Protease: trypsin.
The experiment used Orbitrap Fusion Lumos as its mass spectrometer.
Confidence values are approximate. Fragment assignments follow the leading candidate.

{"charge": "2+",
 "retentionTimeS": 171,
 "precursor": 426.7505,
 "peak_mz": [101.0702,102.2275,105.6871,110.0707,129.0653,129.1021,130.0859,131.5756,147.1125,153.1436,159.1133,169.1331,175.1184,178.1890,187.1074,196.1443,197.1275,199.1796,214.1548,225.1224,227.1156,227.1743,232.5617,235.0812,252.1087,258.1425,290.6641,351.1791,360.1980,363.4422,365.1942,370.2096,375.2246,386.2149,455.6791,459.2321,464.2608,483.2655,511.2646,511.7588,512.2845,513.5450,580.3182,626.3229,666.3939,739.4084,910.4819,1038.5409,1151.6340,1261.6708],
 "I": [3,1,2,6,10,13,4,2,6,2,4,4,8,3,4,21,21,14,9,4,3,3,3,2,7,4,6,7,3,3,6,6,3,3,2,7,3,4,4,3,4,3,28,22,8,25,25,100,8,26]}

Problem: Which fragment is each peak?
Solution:
  110.0707 Imm-H
  129.1021 y1-H2O
  130.0859 y1-NH3
  147.1125 y1
  199.1796 a2
  227.1743 b2
  258.1425 y2-H2O
  351.1791 NHV internal
  365.1942 LNH internal
  370.2096 y6++
  375.2246 y3
  464.2608 LNHV internal
  512.2845 y4
  626.3229 y5
  739.4084 y6

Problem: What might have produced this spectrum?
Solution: ILNHVEK
Posterior probability: 98%
Close rivals: none found

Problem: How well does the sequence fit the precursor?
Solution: m/z calculated: 426.7505. Resulting error: -0.1 ppm.